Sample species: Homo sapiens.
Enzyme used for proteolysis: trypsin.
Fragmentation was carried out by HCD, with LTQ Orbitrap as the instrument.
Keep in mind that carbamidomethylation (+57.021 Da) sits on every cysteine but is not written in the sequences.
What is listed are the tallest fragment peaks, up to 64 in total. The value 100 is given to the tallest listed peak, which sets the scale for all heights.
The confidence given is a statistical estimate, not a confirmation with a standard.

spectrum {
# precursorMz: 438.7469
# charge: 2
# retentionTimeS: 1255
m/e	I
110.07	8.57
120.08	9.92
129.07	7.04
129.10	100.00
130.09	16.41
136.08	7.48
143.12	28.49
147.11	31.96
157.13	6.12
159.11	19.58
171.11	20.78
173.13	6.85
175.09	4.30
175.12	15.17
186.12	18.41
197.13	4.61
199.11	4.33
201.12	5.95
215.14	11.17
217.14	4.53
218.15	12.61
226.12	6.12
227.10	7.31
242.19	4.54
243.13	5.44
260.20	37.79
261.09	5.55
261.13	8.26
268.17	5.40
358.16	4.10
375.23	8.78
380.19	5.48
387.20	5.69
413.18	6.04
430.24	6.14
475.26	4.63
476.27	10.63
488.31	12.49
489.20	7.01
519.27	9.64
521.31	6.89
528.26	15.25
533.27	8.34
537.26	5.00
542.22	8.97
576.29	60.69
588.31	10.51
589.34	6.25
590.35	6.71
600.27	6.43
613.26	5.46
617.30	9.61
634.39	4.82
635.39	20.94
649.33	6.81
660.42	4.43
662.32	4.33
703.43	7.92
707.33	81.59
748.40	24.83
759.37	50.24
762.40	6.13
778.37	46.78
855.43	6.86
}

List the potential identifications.
#1 KMEIDLK - 0.95

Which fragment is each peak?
{"129.10": "y1-H2O", "260.20": "y2", "147.11": "y1", "748.40": "y6", "130.09": "y1-NH3", "488.31": "y4", "617.30": "b5", "375.23": "y3", "600.27": "b5-NH3", "430.24": "precursor-NH3 2+", "242.19": "y2-H2O"}

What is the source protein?
Myosin-10 (MYH10, P35580), residues 1621 to 1627.